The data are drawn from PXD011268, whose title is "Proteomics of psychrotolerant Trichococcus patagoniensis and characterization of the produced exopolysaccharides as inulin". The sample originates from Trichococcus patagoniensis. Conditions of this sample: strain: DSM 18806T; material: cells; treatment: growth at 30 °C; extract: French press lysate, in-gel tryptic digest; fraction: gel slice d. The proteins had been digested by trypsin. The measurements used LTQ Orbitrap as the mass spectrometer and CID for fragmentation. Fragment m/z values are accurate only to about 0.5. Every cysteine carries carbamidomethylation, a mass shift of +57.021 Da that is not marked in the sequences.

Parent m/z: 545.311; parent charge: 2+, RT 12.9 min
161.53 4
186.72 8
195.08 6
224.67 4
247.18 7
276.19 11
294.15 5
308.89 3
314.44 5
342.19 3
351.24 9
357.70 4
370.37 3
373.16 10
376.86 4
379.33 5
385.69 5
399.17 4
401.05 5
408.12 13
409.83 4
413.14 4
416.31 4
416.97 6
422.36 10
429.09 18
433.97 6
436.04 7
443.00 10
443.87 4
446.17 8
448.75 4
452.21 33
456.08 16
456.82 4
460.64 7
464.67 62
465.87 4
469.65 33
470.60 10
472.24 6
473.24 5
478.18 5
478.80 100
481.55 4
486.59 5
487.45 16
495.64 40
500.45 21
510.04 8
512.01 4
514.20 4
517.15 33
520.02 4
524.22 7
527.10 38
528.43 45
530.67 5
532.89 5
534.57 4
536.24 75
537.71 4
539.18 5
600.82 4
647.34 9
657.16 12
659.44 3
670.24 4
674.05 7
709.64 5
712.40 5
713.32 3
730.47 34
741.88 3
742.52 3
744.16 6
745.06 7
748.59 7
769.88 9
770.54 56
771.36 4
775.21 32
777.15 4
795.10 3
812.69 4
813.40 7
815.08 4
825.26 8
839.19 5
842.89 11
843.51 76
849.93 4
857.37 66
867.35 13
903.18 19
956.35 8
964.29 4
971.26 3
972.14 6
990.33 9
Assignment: VSKKTGEIID (99%)
Theoretical neutral mass: 1088.6077 Da; Bonds covered: 7 of 9; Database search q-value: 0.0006; Source protein: Large ribosomal subunit protein uL24 (rplX, A0A2T5IP82); Protein positions: 93-102; Species: Trichococcus patagoniensis; Observed mass: 1088.607 Da; Order not fixed by the main ion series: T5-E7
Identified fragments: y6 (647.34), y7 (775.21), y8 (903.18), y8(2+) (452.21), y9 (990.33), y9(2+) (495.64), b4 (443.00), b7 (730.47), b8 (843.51), b8(2+) (422.36), b9 (956.35), b9(2+) (478.80), b8-H2O (825.26), precursor-H2O(2+) (536.24)